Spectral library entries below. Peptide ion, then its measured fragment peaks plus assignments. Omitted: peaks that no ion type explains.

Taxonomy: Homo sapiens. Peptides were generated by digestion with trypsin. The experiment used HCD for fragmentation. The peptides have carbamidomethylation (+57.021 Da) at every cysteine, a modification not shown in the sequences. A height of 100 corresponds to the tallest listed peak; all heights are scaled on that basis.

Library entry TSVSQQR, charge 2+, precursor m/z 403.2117
(518.267, 100) y4
(617.335, 56) y5
(175.118, 55) y1
(189.086, 39) b2
(161.091, 33) a2
(704.370, 20) y6
(158.091, 18) y1-NH3
(171.075, 15) b2-H2O
(431.233, 10) y3
Probability correct: 0.99

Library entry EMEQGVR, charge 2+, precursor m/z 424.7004
(175.118, 100) y1
(588.309, 83) y5
(331.208, 68) y3
(459.267, 57) y4
(442.241, 28) y4-NH3
(233.095, 23) a2
(570.299, 21) y5-H2O
(571.288, 15) y5-NH3
(243.079, 13) b2-H2O
Probability correct: 0.98

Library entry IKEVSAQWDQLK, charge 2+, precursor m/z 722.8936
(129.101, 100) y1-H2O
(1203.600, 36) y10
(371.228, 27) b3
(975.490, 27) y8
(1074.556, 25) y9
(242.185, 20) b2
(666.350, 18) y11 2+
(147.112, 16) y1
(689.361, 12) y5
(130.086, 11) y1-NH3
(888.457, 11) y7
(430.171, 8) int. QWD
(388.255, 7) y3
(1185.596, 7) b10
(503.283, 7) y4
(817.425, 6) y6
Probability correct: 0.99

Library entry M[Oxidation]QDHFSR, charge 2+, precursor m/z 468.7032
(546.279, 100) y4
(409.219, 90) y3
(661.308, 78) y5
(175.118, 74) y1
(436.704, 73) prec-CH4SO 2+
(262.149, 45) y2
(386.672, 35) y6-NH3 2+
(273.642, 30) y4 2+
(789.375, 30) y6
(772.336, 27) y6-NH3
(120.080, 20) F immonium
Probability correct: 0.99

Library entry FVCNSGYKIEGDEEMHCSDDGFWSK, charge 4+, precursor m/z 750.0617
(120.081, 100) F immonium
(219.149, 80) a2
(129.102, 25) y1-H2O
(247.144, 17) b2
(234.145, 17) y2
(110.071, 16) H immonium
(159.092, 14) W immonium
(133.043, 13) C(cam) immonium
(1101.430, 13) y9
(147.113, 11) y1
(965.363, 10) y16 2+ 13C
(941.399, 10) y8
(917.701, 9) y23 3+
(624.313, 8) y5
(739.341, 8) y6
(420.227, 8) y3
(1021.404, 8) y17 2+
(275.082, 8) int. CN
(964.865, 7) y16 2+
(620.248, 6) y10 2+ 13C
(900.335, 6) y15 2+
(619.749, 5) y10 2+
(1238.494, 5) y10
(407.176, 5) b3
(685.269, 4) y11 2+
(136.076, 4) Y immonium
(130.087, 4) y1-NH3
(814.311, 4) y13 2+
(955.862, 3) y16-H2O 2+
Probability correct: 0.99